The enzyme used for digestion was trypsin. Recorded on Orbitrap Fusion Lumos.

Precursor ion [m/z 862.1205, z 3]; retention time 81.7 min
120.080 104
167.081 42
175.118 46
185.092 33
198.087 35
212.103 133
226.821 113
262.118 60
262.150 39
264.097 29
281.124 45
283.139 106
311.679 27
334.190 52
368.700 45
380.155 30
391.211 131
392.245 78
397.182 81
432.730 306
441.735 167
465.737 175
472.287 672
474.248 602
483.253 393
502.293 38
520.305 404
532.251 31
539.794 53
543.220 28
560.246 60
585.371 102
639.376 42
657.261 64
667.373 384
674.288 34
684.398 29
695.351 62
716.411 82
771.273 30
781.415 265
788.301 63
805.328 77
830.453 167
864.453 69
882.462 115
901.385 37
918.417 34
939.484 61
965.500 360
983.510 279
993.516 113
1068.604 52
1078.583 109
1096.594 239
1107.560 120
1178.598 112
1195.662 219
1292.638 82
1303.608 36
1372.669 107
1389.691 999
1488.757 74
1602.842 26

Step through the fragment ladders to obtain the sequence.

The neutral mass is 2583.340 Da for the 3+ precursor at m/z 862.1205.

y ladder, starting at 19.018 for water plus a proton, read from the C-terminus:
y1 175.118: +156.100 = R
y2 262.150: +87.032 = S
y4 472.287: +210.137 = possibly L/I + P
y5 585.371: +113.084 = L/I
y6 716.411: +131.040 = M
y7 830.453: +114.042 = N
y8 993.516: +163.063 = Y
y9 1107.560: +114.044 = N
y10 1178.598: +71.038 = A
y11 1292.638: +114.040 = N
y12 1389.691: +97.053 = P
y13 1488.757: +99.066 = V
Delta mass, final y ion to intact peptide (MH+): 1095.59 = an open gap

Reading from the N-terminal end, the b series starts at a proton (1.007):
b1 392.245: +391.238 = S with the terminal +304.21
b2 520.305: +128.060 = Q
b3 667.373: +147.068 = F
b4 781.415: +114.042 = N
b5 882.462: +101.047 = T
b6 983.510: +101.048 = T
b7 1096.594: +113.084 = L/I
b8 1195.662: +99.068 = V

What the steps support is [TMTpro]-SQFNTTLVPNANYNML[210.137]SR; they leave the rest open. L stands for leucine or isoleucine, which have the same mass.

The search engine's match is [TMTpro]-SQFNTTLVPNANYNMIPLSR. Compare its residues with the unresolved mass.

210.137: PL, 210.137 by calculation
Whole peptide: calculated 2583.344 Da, measured 2583.340.

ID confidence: 0.99
Matched peaks:
  175.118 y1
  262.150 y2
  472.287 y4
  585.371 y5
  716.411 y6
  830.453 y7
  993.516 y8
  1107.560 y9
  1178.598 y10
  1292.638 y11
  1389.691 y12
  695.351 y12++
  1488.757 y13
  392.245 b1
  520.305 b2
  667.373 b3
  781.415 b4
  882.462 b5
  983.510 b6
  1096.594 b7
  1195.662 b8
  1372.669 y12-NH3
  502.293 b2-H2O
  864.453 b5-H2O
  965.500 b6-H2O
  1078.583 b7-H2O
  639.376 a3
  1068.604 a7
  212.103 internal PN
  262.118 internal FN
  283.139 internal PNA
  397.182 internal PNAN
  560.246 internal PNANY
  674.288 internal PNANYN
  120.080 immonium F